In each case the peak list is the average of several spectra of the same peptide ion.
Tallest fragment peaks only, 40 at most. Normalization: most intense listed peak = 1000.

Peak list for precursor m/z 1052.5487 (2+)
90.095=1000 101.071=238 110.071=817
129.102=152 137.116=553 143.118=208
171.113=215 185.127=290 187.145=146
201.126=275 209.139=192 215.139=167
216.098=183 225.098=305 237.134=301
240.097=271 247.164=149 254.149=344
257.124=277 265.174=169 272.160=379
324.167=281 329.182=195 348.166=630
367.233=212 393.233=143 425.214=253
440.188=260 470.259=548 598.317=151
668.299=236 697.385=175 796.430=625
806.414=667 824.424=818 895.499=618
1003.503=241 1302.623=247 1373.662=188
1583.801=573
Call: K[Label:13C(6)15N(2)]QQQPLASFQNEVQPSTR[Label:13C(6)15N(4)] (99%)
PTMs: a heavy SILAC label on K1 and a heavy SILAC label on R18
Explained intensity: 21%
Organism: Escherichia coli
Fragment matches: y1+ at 185.127 | y4+ at 470.259 | y5+ at 598.317 | y6+ at 697.385 | y11+ at 1302.623 | y12+ at 1373.662 | y14+ at 1583.801 | b2+ at 265.174 | b3+ at 393.233 | b2-H2O+ at 247.164 | Imm-Q at 101.071

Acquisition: The sample under study is from Escherichia coli. The peptide ions were fragmented by HCD.